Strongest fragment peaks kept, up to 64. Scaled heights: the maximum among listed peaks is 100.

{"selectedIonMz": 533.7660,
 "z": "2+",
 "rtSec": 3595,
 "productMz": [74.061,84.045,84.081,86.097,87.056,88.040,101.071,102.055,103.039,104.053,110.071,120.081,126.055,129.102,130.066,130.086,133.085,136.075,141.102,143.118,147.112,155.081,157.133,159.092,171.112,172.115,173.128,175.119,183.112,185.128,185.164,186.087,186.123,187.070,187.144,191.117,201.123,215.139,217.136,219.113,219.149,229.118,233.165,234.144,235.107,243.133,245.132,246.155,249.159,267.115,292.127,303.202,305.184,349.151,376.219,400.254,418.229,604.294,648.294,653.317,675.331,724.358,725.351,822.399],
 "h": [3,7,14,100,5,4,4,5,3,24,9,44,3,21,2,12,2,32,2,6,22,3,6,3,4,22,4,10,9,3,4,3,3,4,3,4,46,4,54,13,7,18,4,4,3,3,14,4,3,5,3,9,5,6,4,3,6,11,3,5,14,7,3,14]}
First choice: MLFAGEDGVK
Posterior probability: 99%
Chemical formula: C47H75N11O15S | Bonds covered: 6 of 9 | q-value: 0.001 | Measured neutral mass: 1065.517 Da
Fragment ions:
  86.10 imm(L/I)
  217.14 a2
  120.08 imm(F)
  104.05 imm(M)
  147.11 y1
  129.10 y1-H2O
  675.33 y7
  822.40 y8
  84.08 imm(K-NH3)
  245.13 b2
  219.11 FA internal
  130.09 y1-NH3
  604.29 y6
  303.20 y3
  84.05 imm(E-H2O)
  418.23 y4
  102.06 imm(E)
  191.12 FA-CO internal
  187.07 GE internal
  88.04 imm(D)

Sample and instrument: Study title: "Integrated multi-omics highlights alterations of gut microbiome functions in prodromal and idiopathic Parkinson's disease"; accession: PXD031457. The digesting enzyme was trypsin. The data come from Q Exactive HF.